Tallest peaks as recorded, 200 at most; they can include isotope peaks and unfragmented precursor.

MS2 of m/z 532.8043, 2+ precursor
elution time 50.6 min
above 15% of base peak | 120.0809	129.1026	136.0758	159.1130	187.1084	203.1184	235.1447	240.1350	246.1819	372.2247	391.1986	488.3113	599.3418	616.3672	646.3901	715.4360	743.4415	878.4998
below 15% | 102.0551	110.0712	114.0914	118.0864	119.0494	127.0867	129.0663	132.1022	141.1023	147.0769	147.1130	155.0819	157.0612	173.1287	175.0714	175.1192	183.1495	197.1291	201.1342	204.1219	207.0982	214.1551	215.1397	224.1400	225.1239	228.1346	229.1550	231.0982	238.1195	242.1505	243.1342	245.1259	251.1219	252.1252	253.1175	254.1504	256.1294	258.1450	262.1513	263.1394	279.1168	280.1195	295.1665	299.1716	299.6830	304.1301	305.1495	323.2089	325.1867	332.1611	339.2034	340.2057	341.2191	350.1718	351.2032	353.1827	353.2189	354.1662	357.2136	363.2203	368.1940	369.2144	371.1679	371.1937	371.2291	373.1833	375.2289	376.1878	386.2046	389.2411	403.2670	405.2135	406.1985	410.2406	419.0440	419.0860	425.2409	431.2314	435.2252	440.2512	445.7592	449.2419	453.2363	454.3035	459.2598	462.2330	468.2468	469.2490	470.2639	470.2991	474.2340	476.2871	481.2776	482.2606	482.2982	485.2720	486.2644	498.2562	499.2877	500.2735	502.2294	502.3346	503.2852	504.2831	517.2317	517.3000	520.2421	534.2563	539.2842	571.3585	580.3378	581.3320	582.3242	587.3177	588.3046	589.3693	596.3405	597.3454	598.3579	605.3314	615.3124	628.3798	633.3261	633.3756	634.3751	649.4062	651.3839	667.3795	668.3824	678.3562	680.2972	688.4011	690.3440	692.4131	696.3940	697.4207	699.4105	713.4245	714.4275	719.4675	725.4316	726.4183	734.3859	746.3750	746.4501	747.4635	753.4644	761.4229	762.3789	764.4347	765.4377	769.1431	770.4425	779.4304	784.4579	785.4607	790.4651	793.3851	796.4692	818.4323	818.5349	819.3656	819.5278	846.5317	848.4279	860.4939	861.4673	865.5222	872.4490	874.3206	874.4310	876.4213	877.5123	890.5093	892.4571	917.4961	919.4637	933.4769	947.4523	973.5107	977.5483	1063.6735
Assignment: SVYVQLEKV
Confidence: almost certain, 99%
Modifications: none | Elemental formula: C49H81N11O15 | Calculated mass: 1063.5914 Da | Error: +2.5 ppm | Share of listed intensity explained: 40% | Backbone bonds with an ion: 7 of 8 | From protein: Phospholipid phosphatase 2 (PLPP2, O43688) | Location: 141-149 | Taxon: Homo sapiens | Neutral mass: 1063.594 Da | Residues the ladder does not order: S1-V2
Fragment assignments: y1 118.0864; y2 246.1819; y3 375.2289; y4 488.3113; y5 616.3672; y6 715.4360; y7 878.4998; b2 187.1084; b3 350.1718; b4 449.2419; y2-NH3 229.1550; y3-H2O 357.2136; y4-H2O 470.2991; y5-H2O 598.3579; y5-NH3 599.3418; y5-H2O++ 299.6830; y6-H2O 697.4207; y7-H2O 860.4939; y7-NH3 861.4673; b3-H2O 332.1611; b4-H2O 431.2314; a2 159.1130; VQL internal 341.2191; QLE-H2O internal 353.1827; LEK-H2O internal 353.2189; QLE internal 371.1937; LEK internal 371.2291; YVQ internal 391.1986; VQLE internal 470.2639; QLEK internal 499.2877; YVQL internal 504.2831; imm(E) 102.0551; imm(Y) 136.0758

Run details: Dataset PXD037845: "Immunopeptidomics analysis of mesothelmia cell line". The analysed material came from Homo sapiens. No protease was added before measurement. Instrument used: Orbitrap Fusion.